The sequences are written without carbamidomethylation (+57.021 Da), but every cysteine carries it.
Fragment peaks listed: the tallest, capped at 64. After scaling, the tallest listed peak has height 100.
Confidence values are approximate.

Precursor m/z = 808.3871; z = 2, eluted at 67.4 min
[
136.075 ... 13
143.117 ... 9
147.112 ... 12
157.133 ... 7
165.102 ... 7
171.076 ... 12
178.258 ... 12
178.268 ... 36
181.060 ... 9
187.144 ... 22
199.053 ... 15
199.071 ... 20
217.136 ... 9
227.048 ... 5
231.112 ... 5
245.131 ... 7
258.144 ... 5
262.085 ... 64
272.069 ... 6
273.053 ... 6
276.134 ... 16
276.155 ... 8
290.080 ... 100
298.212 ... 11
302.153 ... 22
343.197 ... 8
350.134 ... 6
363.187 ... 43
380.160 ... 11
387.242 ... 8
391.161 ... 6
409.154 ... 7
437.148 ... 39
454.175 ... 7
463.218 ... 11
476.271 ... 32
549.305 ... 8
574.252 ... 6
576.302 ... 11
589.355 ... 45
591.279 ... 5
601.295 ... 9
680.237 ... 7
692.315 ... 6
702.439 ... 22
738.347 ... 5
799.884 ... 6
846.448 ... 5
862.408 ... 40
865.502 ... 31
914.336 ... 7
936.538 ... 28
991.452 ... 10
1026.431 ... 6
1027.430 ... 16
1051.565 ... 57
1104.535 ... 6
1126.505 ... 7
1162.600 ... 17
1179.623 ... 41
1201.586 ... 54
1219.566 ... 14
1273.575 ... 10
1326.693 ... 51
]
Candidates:
1. CEFQDAYILLSEK, probability 99%
PTMs: only the fixed ones; Formula: C72H110N16O24S; Calculated monoisotopic mass: 1614.7600 Da; Matched intensity: 59%; Measured neutral mass: 1614.760 Da; Order not fixed by the main ion series: C1-E2
Peak annotations: 147.112 = y(1) | 276.155 = y(2) | 363.187 = y(3) | 476.271 = y(4) | 589.355 = y(5) | 702.439 = y(6) | 865.502 = y(7) | 936.538 = y(8) | 1051.565 = y(9) | 1179.623 = y(10) | 1326.693 = y(11) | 290.080 = b(2) | 437.148 = b(3) | 680.237 = b(5) | 914.336 = b(7) | 258.144 = y(2)-H2O | 1162.600 = y(10)-NH3 | 272.069 = b(2)-H2O | 262.085 = a(2) | 409.154 = a(3) | 276.134 = int. FQ | 350.134 = int. DAY | 391.161 = int. FQD | 463.218 = int. DAYI | 136.075 = immonium Y
Probable second peptide in the scan: AILVDLEPGTMDSVR (2+, m/z 808.42): 298.212 = b(3) | 862.408 = y(8) | 991.452 = y(9) | 1104.535 = y(10) | 1219.566 = y(11)

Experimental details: Sample conditions: organism: Papio (baboon). Proteolysis was carried out with trypsin. Acquisition: HCD on Orbitrap Fusion Lumos.